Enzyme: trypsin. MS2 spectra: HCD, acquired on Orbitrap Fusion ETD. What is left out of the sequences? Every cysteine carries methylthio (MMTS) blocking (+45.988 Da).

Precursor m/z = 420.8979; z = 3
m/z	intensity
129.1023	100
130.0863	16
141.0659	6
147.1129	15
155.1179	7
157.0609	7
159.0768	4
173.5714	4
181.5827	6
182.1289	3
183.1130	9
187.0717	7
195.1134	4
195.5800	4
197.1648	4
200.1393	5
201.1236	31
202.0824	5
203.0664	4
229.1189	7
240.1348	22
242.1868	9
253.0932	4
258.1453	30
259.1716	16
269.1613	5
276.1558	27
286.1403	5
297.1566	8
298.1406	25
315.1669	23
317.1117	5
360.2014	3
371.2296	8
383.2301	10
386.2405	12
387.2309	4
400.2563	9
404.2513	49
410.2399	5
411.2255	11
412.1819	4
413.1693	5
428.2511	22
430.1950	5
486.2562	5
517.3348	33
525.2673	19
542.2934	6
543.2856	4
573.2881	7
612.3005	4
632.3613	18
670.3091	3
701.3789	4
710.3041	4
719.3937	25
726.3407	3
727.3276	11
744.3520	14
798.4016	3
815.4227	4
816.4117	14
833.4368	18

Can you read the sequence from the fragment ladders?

Neutral precursor mass: 1259.672 Da, from m/z 420.8979 at charge 3+.

y ions: C-terminus first, starting mass water plus a proton (19.018):
y1 147.1129: +128.0951 = K
y2 276.1558: +129.0429 = E
y3 404.2513: +128.0955 = K
y4 517.3348: +113.0835 = L/I
y5 632.3613: +115.0265 = D
y6 719.3937: +87.0324 = S
y7 833.4368: +114.0431 = N
From the last y ion up to MH+: 427.24 = a stretch of undetermined residues

We read the b series from the N-terminus, starting from a proton (1.007):
b2 200.1393: +199.1320 = a mass that would fit A + K
b3 315.1669: +115.0276 = D
b4 428.2511: +113.0842 = L/I
b5 542.2934: +114.0423 = N
b7 744.3520: +202.0586 = a mass that would fit A + M, or D + S

These singly charged ions give only part of the sequence: [gap 199.1320]DLNSDLKEK. Any L could be I.

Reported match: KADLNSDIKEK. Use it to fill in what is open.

199.1320 Da is KA, whose residues add up to 199.132.
The whole peptide comes to 1259.672 Da, against 1259.672 measured.

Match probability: 99%
Assignments: 129.1023 y1-H2O, 130.0863 y1-NH3, 147.1129 y1, 159.0768 internal AD-CO, 182.1289 b2-H2O, 183.1130 b2-NH3, 187.0717 internal AD, 200.1393 b2, 201.1236 internal DL-CO, 202.0824 internal NS, 203.0664 internal SD, 229.1189 internal DL, 242.1868 internal IK, 258.1453 y2-H2O, 259.1716 y4++, 276.1558 y2, 297.1566 b3-H2O, 298.1406 b3-NH3, 315.1669 b3, 317.1117 internal NSD, 360.2014 y6++, 371.2296 internal IKE, 386.2405 y3-H2O, 400.2563 a4, 404.2513 y3, 410.2399 b4-H2O, 411.2255 b4-NH3, 428.2511 b4, 430.1950 internal DLNS, 486.2562 internal DIKE, 517.3348 y4, 525.2673 b5-NH3, 542.2934 b5, 612.3005 b6-NH3, 632.3613 y5, 701.3789 y6-H2O, 719.3937 y6, 726.3407 b7-H2O, 727.3276 b7-NH3, 744.3520 b7, 815.4227 y7-H2O, 816.4117 y7-NH3, 833.4368 y7